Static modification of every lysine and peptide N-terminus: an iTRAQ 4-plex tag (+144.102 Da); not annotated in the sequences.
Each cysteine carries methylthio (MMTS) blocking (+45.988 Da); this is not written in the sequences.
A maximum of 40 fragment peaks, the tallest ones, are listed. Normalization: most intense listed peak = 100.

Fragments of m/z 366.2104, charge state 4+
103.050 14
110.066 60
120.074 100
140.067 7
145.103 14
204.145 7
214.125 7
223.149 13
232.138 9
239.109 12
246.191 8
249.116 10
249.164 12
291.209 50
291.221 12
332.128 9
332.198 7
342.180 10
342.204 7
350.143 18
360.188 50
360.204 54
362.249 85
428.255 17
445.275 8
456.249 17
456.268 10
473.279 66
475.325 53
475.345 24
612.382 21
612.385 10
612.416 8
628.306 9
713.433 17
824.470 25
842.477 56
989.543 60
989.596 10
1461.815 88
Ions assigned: 291.209 (y1), 362.249 (y2), 475.325 (y3), 612.385 (y4), 713.433 (y5), 842.477 (y6), 989.543 (y7), 232.138 (b1), 360.204 (b2), 473.279 (b3), 824.470 (y6-H2O), 342.180 (b2-H2O), 456.249 (b3-NH3), 204.145 (a1), 332.198 (a2), 1461.815 (prec), 239.109 (int TH)
Assignment: SQLFETHLAK
Est. probability: 0.99
Modified residues: only the fixed ones | Molecular formula: C61[13C]6H108N16[15N]2O18 | Calculated monoisotopic mass: 1460.8231 Da | Precursor mass error: -7.2 ppm | Matched intensity: 58% | Bond coverage: 9 of 9 | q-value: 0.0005 | Stretches of unproven order: none

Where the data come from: Species of origin: Arabidopsis thaliana. Experimental condition: material: root; fraction: SCX fraction 48. Protease: trypsin. Mass spectrometer: TripleTOF 5600.